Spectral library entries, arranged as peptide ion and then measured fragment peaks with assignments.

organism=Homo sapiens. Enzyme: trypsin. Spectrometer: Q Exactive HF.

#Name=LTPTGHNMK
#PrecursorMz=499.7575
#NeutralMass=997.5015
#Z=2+
103.0763; 217
129.1026; 433 "y1-H2O"
147.1128; 270 "y1"
171.1138; 252
187.1438; 205 "a2"
215.1384; 214 "b2"
276.0273; 197
287.0817; 207
343.2345; 999
345.9187; 325
392.6925; 657 "y7++"
435.2182; 213
586.2773; 459 "y5"
687.3317; 457 "y6"
784.3826; 392 "y7"
//
Probability: 0.99

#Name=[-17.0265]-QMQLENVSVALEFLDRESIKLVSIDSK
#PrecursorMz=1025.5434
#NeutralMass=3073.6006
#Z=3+
101.0715; 132 "imm(Q)"
129.1022; 65 "y1-H2O"
167.0821; 61
186.1237; 14
215.0851; 53 "a2"
225.1236; 33 "internal LE-H2O"
234.1448; 119 "y2"
235.1075; 14
243.0799; 128 "b2"
243.1337; 61 "internal LE"
244.0916; 30 "internal EN"
260.1067; 41 "internal MQ"
263.1031; 58
343.1458; 39 "a3"
349.1718; 61 "y3"
354.1654; 18
357.1762; 46 "internal LEN"
362.1719; 33
371.1387; 999 "b3"
402.2451; 19
439.2005; 45
456.2284; 66 "a4"
462.2550; 17 "y4"
484.2228; 193 "b4"
549.2879; 178 "y5"
613.2674; 84 "b5"
648.3578; 68 "y6"
687.9009; 30 "y12++"
689.3208; 43
720.3348; 14
727.3084; 14 "b6"
761.4424; 75 "y7"
801.4429; 18
802.4089; 44
826.3752; 121 "b7"
875.4885; 38 "y15++"
889.5281; 49 "y8"
917.4264; 34
939.1863; 17
940.0151; 14 "y16++"
940.5021; 36
996.5514; 37 "y17++"
1008.5471; 15
1030.5172; 16
1032.0708; 113 "y18++"
1081.6140; 65 "y19++"
1082.0959; 39
1115.1077; 14
1116.1099; 49 "y20-H2O++"
1117.5325; 15
1125.1268; 262 "y20++"
1126.1089; 63
1174.6533; 96 "y21++"
1179.6375; 15
1223.1653; 32 "y22-NH3++"
1231.6718; 185 "y22++"
1287.1776; 37 "y23-H2O++"
1296.2029; 144 "y23++"
1330.6724; 56
1352.7305; 40 "y24++"
1360.7045; 15
1374.7733; 34
1557.7545; 16
1702.8610; 17
//
Probability: 0.99